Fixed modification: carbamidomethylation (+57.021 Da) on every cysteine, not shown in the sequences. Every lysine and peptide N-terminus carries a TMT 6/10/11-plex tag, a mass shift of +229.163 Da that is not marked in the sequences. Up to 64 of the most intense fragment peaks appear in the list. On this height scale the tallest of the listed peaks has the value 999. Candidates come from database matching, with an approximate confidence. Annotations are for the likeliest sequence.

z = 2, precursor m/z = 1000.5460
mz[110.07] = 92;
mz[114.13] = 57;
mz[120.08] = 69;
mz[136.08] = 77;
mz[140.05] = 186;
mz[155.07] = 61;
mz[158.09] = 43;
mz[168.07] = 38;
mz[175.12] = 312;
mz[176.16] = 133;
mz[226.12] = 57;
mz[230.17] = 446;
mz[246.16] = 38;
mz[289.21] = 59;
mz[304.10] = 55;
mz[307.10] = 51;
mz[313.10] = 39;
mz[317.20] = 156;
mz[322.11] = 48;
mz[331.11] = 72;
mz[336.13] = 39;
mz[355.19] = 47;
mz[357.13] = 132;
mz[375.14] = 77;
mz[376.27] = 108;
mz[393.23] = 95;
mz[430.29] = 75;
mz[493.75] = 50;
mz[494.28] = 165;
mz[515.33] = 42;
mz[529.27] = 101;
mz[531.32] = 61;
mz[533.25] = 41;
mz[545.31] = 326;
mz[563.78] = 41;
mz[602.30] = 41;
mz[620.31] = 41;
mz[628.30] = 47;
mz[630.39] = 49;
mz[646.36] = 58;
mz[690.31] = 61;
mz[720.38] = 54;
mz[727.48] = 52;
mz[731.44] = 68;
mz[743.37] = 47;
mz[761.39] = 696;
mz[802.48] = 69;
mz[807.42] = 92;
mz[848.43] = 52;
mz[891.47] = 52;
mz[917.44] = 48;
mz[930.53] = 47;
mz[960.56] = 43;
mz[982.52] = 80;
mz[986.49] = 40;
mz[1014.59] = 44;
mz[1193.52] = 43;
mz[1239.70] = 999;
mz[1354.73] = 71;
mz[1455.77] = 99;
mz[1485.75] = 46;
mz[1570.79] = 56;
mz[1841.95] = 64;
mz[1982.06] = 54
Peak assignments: y1 175.12 | y4 515.33 | y6 727.48 | y9 1014.59 | y11 1239.70 | y12 1354.73 | y13 1455.77 | y14 1570.79 | b1 317.20 | b2 430.29 | b3 545.31 | b4 646.36 | b5 761.39 | b7 986.49 | b12 1485.75 | y1-NH3 158.09 | b5-H2O 743.37 | a1 289.21 | int PQ 226.12 | cleaved tag 230.17
Peptide call: SLDTDPQASELVIQVR
Confidence in the match: 0.99
Modified residues: only the fixed ones; Explained intensity: 56%; Cleavages seen: 9 of 15; Source protein: UBA domain-containing protein (NEMVEDRAFT_v1g242771, A7S4C6); Species: Nematostella vectensis; Order not shown by the fragments: P6-Q7, A8-E10, L11-V12, I13-V15

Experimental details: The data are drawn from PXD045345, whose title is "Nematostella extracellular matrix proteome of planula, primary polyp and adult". The sample comes from Nematostella vectensis. Experimental condition: material: decellularized mesoglea (extracellular matrix). The digesting enzyme was trypsin. Acquisition instrument: Q Exactive.